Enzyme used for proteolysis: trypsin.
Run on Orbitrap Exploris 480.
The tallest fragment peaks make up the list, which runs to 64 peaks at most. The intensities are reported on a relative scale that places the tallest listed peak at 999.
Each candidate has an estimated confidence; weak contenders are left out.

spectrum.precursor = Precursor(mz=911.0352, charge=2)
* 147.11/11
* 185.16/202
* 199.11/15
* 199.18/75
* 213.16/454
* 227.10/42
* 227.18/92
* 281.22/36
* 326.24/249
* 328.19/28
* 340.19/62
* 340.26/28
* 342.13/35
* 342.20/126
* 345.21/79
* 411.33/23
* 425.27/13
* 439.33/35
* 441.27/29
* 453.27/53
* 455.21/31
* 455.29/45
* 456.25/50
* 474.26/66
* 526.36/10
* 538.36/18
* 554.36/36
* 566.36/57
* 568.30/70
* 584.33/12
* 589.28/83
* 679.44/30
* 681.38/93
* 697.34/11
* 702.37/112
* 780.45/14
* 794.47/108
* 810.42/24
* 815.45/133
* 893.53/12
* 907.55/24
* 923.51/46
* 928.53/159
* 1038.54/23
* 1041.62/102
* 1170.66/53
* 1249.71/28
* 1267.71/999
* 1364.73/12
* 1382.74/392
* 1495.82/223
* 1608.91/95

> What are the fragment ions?
m/z 1267.71: y11
m/z 213.16: b2
m/z 1382.74: y12
m/z 326.24: b3
m/z 1495.82: y13
m/z 185.16: a2
m/z 928.53: y8
m/z 815.45: y7
m/z 342.20: LLD internal
m/z 702.37: y6
m/z 1041.62: y9
m/z 1608.91: y14
m/z 227.18: LL internal
m/z 589.28: y5
m/z 345.21: y3
m/z 199.18: LL-CO internal
m/z 474.26: y4
m/z 340.19: PEI internal
m/z 566.36: PEILL internal
m/z 1170.66: y10
m/z 453.27: PEIL internal
m/z 456.25: y4-H2O
m/z 455.29: LLLD internal
m/z 227.10: PE internal
m/z 554.36: b5
m/z 439.33: b4
m/z 342.13: DPE internal
m/z 455.21: LDPE internal
m/z 679.44: PEILLL internal
m/z 328.19: y3-NH3
m/z 1249.71: y11-H2O
m/z 340.26: LLL internal
m/z 411.33: a4
m/z 199.11: PT internal
m/z 780.45: b7
m/z 893.53: b8
m/z 1364.73: y12-H2O
m/z 147.11: y1
m/z 526.36: a5

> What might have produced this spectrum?
VLLLDPEILLLDEPTK
Reliability: almost certain, 99%
Alternative assignments: none

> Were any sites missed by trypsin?
It has none.

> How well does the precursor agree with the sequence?
Error +0.6 ppm vs. calculated m/z 911.0346.